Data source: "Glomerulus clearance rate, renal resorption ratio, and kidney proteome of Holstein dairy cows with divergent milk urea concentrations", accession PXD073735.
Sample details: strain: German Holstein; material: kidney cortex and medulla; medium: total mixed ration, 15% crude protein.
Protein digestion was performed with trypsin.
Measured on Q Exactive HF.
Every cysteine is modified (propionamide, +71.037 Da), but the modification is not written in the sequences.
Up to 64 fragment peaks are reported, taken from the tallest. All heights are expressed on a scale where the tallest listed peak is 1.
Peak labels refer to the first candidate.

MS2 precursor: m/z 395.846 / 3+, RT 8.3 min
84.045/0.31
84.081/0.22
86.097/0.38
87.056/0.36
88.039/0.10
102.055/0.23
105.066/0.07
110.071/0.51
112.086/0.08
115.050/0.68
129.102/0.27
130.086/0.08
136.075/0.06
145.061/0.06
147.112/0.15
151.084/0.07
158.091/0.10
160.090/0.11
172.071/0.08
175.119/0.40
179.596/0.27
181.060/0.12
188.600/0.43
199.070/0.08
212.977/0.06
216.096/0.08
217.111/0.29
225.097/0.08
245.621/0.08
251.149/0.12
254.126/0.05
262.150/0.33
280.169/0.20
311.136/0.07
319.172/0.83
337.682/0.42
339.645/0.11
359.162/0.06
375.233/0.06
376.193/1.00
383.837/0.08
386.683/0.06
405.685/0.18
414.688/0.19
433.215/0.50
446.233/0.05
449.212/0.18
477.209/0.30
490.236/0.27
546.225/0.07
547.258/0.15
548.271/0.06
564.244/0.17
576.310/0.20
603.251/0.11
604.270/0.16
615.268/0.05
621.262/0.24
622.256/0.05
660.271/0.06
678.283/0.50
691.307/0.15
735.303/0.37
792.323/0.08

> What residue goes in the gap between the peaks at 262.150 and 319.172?
For a gap of 57.022, the match is glycine (G), with residue mass 57.021.

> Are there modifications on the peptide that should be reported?
None to report.

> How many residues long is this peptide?
The peptide is 13 residues long.

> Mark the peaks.
175.119 → y1 +R
262.150 → y2 +S
319.172 → y3 +G
160.090 → y3++
376.193 → y4 +G
188.600 → y4++
433.215 → y5 +G
217.111 → y5++
490.236 → y6 +G
245.621 → y6++
547.258 → y7 +G
691.307 → y9 +SG
414.688 → y10++ +H
158.091 → y1-NH3
151.084 → y3-H2O++
179.596 → y4-H2O++
405.685 → y10-H2O++
477.209 → b4-H2O
564.244 → b5-H2O
621.262 → b6-H2O
311.136 → b6-H2O++
678.283 → b7-H2O
339.645 → b7-H2O++
735.303 → b8-H2O
792.323 → b9-H2O
102.055 → a1
87.056 → internal GG-CO
115.050 → internal GG
145.061 → internal SG
172.071 → internal GGG
225.097 → internal HS
251.149 → internal IH
84.045 → immonium E-H2O
86.097 → immonium L/I
88.039 → immonium D
110.071 → immonium H
112.086 → immonium R-NH3

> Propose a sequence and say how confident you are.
{"EDIHSGGGGGGSR": "99%"}